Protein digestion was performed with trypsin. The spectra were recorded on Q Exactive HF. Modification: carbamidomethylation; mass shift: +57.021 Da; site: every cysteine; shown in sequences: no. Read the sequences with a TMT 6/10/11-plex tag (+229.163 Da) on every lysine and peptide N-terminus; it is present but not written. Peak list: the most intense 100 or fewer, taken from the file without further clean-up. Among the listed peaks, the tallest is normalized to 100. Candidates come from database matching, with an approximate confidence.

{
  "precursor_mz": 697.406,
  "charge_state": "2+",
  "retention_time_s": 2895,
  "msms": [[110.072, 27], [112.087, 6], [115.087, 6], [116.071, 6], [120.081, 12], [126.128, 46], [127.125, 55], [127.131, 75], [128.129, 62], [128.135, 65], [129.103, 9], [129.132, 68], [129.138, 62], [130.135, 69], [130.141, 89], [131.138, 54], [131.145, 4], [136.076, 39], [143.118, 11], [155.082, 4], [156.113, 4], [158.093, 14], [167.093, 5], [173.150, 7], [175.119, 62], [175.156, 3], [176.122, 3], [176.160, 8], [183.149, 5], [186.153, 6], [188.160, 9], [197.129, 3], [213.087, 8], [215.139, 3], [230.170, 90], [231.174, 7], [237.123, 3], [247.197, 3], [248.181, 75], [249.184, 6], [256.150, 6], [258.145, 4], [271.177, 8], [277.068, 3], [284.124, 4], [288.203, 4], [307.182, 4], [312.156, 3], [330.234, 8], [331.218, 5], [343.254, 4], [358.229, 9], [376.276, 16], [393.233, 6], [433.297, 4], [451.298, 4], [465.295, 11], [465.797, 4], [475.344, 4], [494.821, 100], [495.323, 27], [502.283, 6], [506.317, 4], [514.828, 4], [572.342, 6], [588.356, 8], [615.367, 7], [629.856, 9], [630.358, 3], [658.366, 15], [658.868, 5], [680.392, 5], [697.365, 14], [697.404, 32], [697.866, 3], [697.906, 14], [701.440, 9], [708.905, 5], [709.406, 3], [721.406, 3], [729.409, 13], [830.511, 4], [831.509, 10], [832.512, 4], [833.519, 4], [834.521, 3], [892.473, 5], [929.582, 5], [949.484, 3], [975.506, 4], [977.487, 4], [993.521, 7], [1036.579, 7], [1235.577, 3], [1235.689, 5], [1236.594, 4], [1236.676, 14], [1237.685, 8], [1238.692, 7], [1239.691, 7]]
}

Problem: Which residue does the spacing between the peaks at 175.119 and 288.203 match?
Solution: With a residue mass of 113.084, leucine or isoleucine (L/I) matches the gap of 113.084.

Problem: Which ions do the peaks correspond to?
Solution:
m/z 175.119: y1+
m/z 288.203: y2+
m/z 1036.579: y9+
m/z 358.229: b1+
m/z 502.283: b3+
m/z 615.367: b4+
m/z 729.409: b5+
m/z 892.473: b6+
m/z 993.521: b7+
m/z 158.093: y1-NH3+
m/z 271.177: y2-NH3+
m/z 975.506: b7-H2O+
m/z 330.234: a1+
m/z 697.404: precursor++
m/z 258.145: internal SGL
m/z 112.087: Imm-R-NH3
m/z 136.076: Imm-Y
m/z 230.170: tag ion
m/z 126.128: reporter ion
m/z 127.125: reporter ion
m/z 127.131: reporter ion
m/z 128.129: reporter ion
m/z 128.135: reporter ion
m/z 129.132: reporter ion
m/z 129.138: reporter ion
m/z 130.135: reporter ion
m/z 130.141: reporter ion
m/z 131.138: reporter ion
m/z 131.145: reporter ion
m/z 176.122: y1+ isotope
m/z 231.174: tag ion isotope
m/z 697.906: precursor++ isotope

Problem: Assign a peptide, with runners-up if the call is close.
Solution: QSGLNYTILR - firm